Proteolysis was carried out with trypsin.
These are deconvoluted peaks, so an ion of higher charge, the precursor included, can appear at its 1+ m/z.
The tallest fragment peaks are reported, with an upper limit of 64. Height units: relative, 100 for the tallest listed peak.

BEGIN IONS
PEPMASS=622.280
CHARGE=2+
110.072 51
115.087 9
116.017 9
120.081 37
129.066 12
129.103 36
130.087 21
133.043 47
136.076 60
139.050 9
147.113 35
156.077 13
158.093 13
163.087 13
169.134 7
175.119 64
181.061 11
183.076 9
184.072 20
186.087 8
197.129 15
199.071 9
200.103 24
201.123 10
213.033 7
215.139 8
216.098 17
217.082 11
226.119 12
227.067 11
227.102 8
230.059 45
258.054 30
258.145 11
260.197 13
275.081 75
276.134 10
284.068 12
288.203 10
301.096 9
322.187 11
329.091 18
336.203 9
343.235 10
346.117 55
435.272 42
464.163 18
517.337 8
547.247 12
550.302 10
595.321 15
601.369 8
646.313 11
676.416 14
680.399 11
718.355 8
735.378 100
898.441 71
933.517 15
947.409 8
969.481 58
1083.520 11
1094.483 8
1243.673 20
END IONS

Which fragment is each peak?
- 175.12: y1 +R
- 322.19: y2 +F
- 435.27: y3 +L
- 550.30: y4 +D
- 735.38: y6 +GQ
- 898.44: y7 +Y
- 969.48: y8 +A
- 1083.52: y9 +N
- 275.08: b2 +C[+57.0215]N
- 346.12: b3 +A
- 158.09: y1-NH3
- 718.36: y6-NH3
- 258.05: b2-NH3
- 329.09: b3-NH3
- 133.04: a1
- 186.09: int NA
- 120.08: immonium F
- 136.08: immonium Y

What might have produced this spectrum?
C[+57.0215]NAYGQDLFR - 99%

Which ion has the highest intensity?
You are looking at y6 at m/z 735.378, which corresponds to the last 6 residues (GQDLFR), charge 1+.

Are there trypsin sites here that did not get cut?
The peptide contains none.